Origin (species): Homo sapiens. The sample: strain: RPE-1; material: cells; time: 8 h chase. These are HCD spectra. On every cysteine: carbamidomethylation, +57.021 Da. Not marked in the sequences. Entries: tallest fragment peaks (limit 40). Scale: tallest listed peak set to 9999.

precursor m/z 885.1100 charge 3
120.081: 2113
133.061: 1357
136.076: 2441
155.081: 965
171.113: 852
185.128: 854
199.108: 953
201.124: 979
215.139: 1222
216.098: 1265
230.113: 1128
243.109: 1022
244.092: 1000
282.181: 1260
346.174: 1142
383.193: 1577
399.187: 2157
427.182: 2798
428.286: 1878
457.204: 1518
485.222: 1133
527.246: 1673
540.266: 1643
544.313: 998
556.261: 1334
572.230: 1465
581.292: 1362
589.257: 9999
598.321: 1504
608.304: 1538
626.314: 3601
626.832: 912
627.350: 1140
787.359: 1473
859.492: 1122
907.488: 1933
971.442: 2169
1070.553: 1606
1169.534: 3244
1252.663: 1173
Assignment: GPDSGLVPLAYVTLTPTPSPTPGSSQN, 0.90
Calculated mass: 2652.3283 Da | Error: -7.6 ppm | Bond coverage: 10 of 26 | Protein match: AP-4 complex accessory subunit RUSC2 (RUSC2, Q8N2Y8) | Protein's organism: Homo sapiens | Stretches of unproven order: G1-P2, D3-L6, P8-A10, V12-T15, P16-T17, P18-S19, P20-T21, P22-Q26
Explained peaks:
133.061 y(1)
136.076 immonium Y
155.081 b(2)
171.113 internal GL
185.128 internal LA
199.108 internal TP
201.124 internal VT
215.139 internal TL
216.098 internal SQ
243.109 y(2)-H2O
244.092 y(2)-NH3
282.181 internal PLA
383.193 internal PTPS
457.204 internal PGSSQ
527.246 b(6)
544.313 internal PLAYV
572.230 y(6)-NH3
581.292 internal PTPSPT
589.257 y(6)
598.321 a(7)
608.304 b(7)-H2O
626.314 b(7)
787.359 y(8)
907.488 b(10)
971.442 y(10)
1070.553 b(11)
1169.534 y(12)
1252.663 b(13)-H2O